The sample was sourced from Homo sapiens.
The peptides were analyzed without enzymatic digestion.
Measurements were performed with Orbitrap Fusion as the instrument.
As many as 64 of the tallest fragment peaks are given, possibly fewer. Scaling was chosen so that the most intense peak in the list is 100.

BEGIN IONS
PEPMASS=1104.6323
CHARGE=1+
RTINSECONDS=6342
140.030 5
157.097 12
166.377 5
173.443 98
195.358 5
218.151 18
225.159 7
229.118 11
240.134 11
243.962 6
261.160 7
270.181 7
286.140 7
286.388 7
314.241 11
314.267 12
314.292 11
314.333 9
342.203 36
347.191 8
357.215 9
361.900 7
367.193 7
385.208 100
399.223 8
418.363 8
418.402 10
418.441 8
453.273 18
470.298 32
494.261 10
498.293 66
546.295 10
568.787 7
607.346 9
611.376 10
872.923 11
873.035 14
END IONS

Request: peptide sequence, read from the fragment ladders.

Converting the precursor at m/z 1104.6323 (1+) to neutral mass gives 1103.625 Da.

y ions, from the C-terminus, starting at water plus a proton (19.018):
y2 218.151: +199.133 = a gap that fits A + K (order open)
y3 347.191: +129.040 = E
y4 494.261: +147.070 = F
y5 607.346: +113.085 = L/I
Delta mass, final y ion to intact peptide (MH+): 497.29 = a gap, left open

b series, N-terminal residue first, counted from a proton (1.007):
b? 157.097: +156.090 = a gap that fits R, or G + V (order open)
b? 270.181: +113.084 = L/I
b? 385.208: +115.027 = D
b? 498.293: +113.085 = L/I
b? 611.376: +113.083 = L/I

Result: (156.090 Da)LDLLFE(199.133 Da), incomplete where a mass is shown. L is written for L/I.

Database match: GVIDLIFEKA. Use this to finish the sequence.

156.090 Da is GV, whose residues add up to 156.090.
199.133 Da is KA, whose residues add up to 199.132.
The peptide's calculated mass is 1103.623 Da.

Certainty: 99%
Interpreted peaks: 157.097 (b2) | 218.151 (y2) | 270.181 (b3) | 342.203 (int(IDL)) | 347.191 (y3) | 357.215 (a4) | 385.208 (b4) | 470.298 (a5) | 494.261 (y4) | 498.293 (b5) | 607.346 (y5) | 611.376 (b6)